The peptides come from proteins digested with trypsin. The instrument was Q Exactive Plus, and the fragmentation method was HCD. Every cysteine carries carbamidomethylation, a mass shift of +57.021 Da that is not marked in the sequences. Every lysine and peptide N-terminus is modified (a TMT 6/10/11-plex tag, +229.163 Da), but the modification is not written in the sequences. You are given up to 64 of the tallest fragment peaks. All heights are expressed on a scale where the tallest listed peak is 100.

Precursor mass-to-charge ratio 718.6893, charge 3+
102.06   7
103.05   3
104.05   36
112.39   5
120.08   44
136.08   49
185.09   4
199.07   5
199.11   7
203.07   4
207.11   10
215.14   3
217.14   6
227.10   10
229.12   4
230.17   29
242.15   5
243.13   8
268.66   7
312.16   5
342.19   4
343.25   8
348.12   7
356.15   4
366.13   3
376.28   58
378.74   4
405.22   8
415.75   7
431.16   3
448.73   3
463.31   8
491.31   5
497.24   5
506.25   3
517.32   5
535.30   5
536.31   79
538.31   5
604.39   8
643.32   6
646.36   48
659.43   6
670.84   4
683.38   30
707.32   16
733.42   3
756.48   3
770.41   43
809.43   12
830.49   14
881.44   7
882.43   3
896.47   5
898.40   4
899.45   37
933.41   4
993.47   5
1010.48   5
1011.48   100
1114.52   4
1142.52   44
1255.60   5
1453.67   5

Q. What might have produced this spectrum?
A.
* ISSEYSDMIESFCK, confident

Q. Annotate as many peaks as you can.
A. imm E at 102.06; imm M at 104.05; imm F at 120.08; imm Y at 136.08; internal SD at 203.07; internal IE-CO at 215.14; cleaved tag at 230.17; internal IE at 243.13; y2++ at 268.66; y3++ at 342.19; b1 at 343.25; internal YSD-H2O at 348.12; internal YSD at 366.13; y1 at 376.28; b3 at 517.32; y2 at 536.31; b4 at 646.36; y3 at 683.38; y4 at 770.41; b5 at 809.43; y5-H2O at 881.44; b6 at 896.47; y5 at 899.45; b7-H2O at 993.47; b7 at 1011.48; a8 at 1114.52; b8 at 1142.52; b9 at 1255.60; b11-H2O at 1453.67